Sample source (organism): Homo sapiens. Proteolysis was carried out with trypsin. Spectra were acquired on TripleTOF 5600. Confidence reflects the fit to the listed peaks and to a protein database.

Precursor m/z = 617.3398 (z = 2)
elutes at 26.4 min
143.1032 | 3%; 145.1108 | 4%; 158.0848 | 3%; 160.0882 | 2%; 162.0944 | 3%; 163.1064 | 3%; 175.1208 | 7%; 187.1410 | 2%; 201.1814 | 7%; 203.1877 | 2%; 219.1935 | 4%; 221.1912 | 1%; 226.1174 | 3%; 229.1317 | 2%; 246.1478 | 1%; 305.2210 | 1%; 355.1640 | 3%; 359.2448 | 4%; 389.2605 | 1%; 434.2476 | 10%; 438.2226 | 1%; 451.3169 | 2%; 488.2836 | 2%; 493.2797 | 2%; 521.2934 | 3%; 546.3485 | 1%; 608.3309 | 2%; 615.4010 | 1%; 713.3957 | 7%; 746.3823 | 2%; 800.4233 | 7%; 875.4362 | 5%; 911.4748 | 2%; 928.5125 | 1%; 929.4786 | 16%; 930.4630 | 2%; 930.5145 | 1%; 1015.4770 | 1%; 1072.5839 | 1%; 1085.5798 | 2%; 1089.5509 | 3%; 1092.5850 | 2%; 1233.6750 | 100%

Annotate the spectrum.
175.12 -> y1 +R, 359.24 -> y3 +IA, 488.28 -> y4 +E, 713.40 -> y6 +PQ, 800.42 -> y7 +S, 434.25 -> b1 +[iTRAQ8plex]-E, 521.29 -> b2 +S, 875.44 -> b5 +PQE, 229.13 -> y2-NH3, 608.33 -> precursor-H2O²⁺, 1233.68 -> precursor, 355.16 -> internal PQE

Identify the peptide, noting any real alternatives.
[iTRAQ8plex]-ESPQEIAR 99%

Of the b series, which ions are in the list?
b1, b2 and b5.

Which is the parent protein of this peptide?
Sorbitol dehydrogenase (SORD, Q00796), residues 227 to 234.

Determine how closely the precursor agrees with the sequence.
Expected m/z 617.3407; deviation -1.4 ppm.